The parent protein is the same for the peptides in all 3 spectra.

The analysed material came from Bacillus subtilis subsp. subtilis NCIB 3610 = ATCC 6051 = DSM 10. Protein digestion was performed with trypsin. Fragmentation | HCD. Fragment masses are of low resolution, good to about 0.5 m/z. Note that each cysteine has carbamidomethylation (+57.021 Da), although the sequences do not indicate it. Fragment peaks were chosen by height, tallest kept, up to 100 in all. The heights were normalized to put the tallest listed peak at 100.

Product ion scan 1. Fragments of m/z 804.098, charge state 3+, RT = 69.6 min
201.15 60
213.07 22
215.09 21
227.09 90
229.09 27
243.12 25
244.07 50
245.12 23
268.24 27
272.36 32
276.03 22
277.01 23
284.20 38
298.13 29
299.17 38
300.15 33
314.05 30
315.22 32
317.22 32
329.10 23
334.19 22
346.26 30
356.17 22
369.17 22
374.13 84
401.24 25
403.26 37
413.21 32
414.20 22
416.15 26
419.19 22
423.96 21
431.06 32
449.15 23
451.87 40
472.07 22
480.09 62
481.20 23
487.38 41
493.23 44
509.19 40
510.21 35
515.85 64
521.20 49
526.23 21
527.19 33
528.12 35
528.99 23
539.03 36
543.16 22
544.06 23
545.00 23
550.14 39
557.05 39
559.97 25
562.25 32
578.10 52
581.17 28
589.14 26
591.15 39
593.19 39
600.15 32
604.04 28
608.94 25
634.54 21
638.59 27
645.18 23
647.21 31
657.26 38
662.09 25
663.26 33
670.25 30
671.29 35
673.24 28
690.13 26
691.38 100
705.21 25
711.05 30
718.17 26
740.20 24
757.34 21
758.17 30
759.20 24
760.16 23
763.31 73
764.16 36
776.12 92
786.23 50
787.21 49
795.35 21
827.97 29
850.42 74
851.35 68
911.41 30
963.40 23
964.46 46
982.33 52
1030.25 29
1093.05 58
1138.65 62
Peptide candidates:
1. AEIGSVLSPSEFTEISGLLYAVK: near certain
Interpreted peaks: 201.15 is b2 | 229.09 is y2-17 | 314.05 is b3 | 317.22 is y3 | 480.09 is y4 | 481.20 is y4+i | 557.05 is b6 | 593.19 is y5 | 670.25 is b7 | 671.29 is y12(2+) | 757.34 is b8 | 763.31 is y7 | 764.16 is y7+i | 850.42 is y8 | 963.40 is y9

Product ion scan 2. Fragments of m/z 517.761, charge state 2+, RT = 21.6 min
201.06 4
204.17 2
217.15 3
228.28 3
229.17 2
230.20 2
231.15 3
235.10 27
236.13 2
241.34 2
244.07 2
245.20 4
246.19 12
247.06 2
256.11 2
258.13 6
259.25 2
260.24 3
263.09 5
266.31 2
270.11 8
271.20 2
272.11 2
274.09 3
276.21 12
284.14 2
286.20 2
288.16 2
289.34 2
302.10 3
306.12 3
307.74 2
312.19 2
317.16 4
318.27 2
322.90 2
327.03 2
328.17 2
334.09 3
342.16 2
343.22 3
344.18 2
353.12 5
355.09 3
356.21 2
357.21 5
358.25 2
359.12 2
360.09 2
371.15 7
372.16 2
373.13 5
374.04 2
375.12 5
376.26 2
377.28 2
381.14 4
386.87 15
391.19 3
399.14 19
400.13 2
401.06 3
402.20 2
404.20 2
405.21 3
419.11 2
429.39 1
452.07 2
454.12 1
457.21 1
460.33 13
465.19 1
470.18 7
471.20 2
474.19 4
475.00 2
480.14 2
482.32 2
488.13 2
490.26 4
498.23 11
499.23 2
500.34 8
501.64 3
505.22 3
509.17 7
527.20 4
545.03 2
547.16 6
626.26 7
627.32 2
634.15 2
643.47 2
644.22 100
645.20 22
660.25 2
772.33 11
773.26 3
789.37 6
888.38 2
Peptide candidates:
1. DFKPGDEVK: near certain
Interpreted peaks: 235.10 is a2 | 246.19 is y2 | 263.09 is b2 | 357.21 is y3-18 | 358.25 is y3-18+i | 373.13 is b3-18 | 375.12 is y3 | 376.26 is y3+i | 386.87 is y7(2+) | 391.19 is b3 | 460.33 is y8(2+) | 470.18 is b4-18 | 490.26 is y4 | 527.20 is b5-18 | 547.16 is y5 | 626.26 is y6-18 | 627.32 is y6-18+i | 644.22 is y6 | 645.20 is y6+i | 660.25 is b6 | 772.33 is y7 | 773.26 is y7+i | 789.37 is b7

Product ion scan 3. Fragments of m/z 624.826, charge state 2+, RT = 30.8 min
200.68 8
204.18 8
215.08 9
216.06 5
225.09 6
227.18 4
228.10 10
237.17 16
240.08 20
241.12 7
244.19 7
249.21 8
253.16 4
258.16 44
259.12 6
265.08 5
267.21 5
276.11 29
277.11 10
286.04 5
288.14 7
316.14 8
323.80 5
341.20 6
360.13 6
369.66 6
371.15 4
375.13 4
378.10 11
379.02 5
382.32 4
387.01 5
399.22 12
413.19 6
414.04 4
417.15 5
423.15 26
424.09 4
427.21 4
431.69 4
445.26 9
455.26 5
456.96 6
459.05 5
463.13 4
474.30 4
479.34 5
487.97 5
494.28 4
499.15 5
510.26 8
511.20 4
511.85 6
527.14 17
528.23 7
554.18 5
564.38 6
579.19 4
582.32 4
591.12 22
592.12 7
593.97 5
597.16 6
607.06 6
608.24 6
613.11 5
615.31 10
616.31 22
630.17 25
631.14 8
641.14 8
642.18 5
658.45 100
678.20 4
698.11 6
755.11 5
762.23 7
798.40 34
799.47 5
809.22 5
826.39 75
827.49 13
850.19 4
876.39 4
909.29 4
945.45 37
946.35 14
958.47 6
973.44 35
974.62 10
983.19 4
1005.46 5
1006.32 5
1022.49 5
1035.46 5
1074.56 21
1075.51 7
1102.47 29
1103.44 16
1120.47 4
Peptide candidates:
1. RLEGAMPAFEK: near certain
Interpreted peaks: 253.16 is b2-17 | 276.11 is y2 | 371.15 is a3 | 378.10 is b7(2+) | 399.22 is b3 | 423.15 is y3 | 424.09 is y3+i | 494.28 is y4 | 510.26 is b5-17 | 527.14 is b5 | 528.23 is b5+i | 591.12 is y5 | 592.12 is y5+i | 658.45 is b6 | 798.40 is a8 | 826.39 is b8 | 827.49 is b8+i | 945.45 is a9 | 973.44 is b9 | 974.62 is b9+i | 1074.56 is y10-18 or a10 | 1102.47 is b10 | 1103.44 is b10+i

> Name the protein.
Putative endonuclease MutS2 (mutSB, P94545).

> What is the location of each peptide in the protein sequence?
AEIGSVLSPSEFTEISGLLYAVK (78-100), RLEGAMPAFEK (615-625), DFKPGDEVK (638-646).

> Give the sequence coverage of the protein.
The coverage comes to 43 of 785 residues, or 5%.